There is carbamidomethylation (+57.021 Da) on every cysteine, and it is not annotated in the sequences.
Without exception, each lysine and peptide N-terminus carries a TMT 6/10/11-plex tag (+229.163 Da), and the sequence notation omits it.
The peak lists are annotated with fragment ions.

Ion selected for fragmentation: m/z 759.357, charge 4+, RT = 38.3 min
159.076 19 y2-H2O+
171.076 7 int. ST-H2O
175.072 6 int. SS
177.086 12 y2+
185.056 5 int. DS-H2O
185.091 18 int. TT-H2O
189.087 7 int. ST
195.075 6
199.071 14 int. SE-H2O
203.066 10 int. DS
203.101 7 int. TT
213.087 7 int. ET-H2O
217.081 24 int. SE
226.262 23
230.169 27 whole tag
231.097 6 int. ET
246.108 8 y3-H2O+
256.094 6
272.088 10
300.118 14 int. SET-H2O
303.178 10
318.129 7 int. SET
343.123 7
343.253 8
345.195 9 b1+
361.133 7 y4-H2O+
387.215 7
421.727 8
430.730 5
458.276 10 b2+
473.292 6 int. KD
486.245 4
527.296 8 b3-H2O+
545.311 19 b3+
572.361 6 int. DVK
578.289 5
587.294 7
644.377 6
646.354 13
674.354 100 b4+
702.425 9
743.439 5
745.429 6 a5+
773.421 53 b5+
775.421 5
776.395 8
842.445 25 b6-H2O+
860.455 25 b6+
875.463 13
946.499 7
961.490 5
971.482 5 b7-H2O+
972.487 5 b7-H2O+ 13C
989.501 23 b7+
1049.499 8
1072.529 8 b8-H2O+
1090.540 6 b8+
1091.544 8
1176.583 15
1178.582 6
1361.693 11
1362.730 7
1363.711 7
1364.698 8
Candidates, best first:
1) DLSEVSETTESTDVKDSSEASDSAS, 90%
Modified residues: only the fixed ones; Share of listed intensity explained: 68%; Cleavages seen: 9 of 24; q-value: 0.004; Measured neutral mass: 3033.399 Da; Residues the ladder does not order: T9-S23, A24-S25

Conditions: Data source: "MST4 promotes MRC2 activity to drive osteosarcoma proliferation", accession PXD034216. Source organism: Homo sapiens. The study examines how the kinase MST4 drives osteosarcoma cell proliferation. SaOS-2 osteosarcoma cells overexpressing MST4 were compared with empty-vector control cells (three dish replicates each) by TMT-labelled quantitative proteomics, with follow-up PRM validation and siRNA knockdown of candidate proteins. Conditions of this sample: strain: SaOS-2; material: osteosarcoma cells; tmt mix: MST4 overexpression and empty vector control, three replicates each. The proteins underwent trypsin digestion. Acquired on Orbitrap Fusion with HCD.